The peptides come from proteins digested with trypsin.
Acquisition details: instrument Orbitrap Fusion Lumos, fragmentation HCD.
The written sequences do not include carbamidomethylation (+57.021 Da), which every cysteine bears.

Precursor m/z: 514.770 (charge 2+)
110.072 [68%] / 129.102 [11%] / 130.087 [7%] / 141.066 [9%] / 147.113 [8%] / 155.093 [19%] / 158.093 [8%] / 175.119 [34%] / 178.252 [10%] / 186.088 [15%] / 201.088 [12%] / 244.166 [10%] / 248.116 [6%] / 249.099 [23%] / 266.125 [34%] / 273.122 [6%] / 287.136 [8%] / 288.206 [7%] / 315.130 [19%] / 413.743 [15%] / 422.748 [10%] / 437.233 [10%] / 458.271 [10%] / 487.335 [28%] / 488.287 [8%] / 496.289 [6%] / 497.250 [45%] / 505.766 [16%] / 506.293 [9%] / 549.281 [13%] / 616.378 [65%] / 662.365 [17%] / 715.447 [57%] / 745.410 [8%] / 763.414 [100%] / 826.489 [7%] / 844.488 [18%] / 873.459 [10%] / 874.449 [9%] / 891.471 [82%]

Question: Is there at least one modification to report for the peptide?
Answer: Negative.

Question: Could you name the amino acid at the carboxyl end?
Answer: R (arginine).

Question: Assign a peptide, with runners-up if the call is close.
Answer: HQTICTLR 0.99

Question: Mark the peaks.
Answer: y1 at 175.119; y2 at 288.206; y4 at 549.281; y5 at 662.365; y6 at 763.414; y7 at 891.471; b2 at 266.125; y1-NH3 at 158.093; y6-H2O at 745.410; y7-H2O at 873.459; y7-NH3 at 874.449; y7-H2O 2+ at 437.233; b2-H2O at 248.116; b2-NH3 at 249.099; precursor-H2O 2+ at 505.766; H immonium at 110.072
Apparently also in the isolation window: GGAEVEALRK, 2+, precursor 515.29. Ions: y1 at 147.113; b3 at 186.088; b4 at 315.130; y4 at 487.335; y5 at 616.378; y6 at 715.447; y7 at 844.488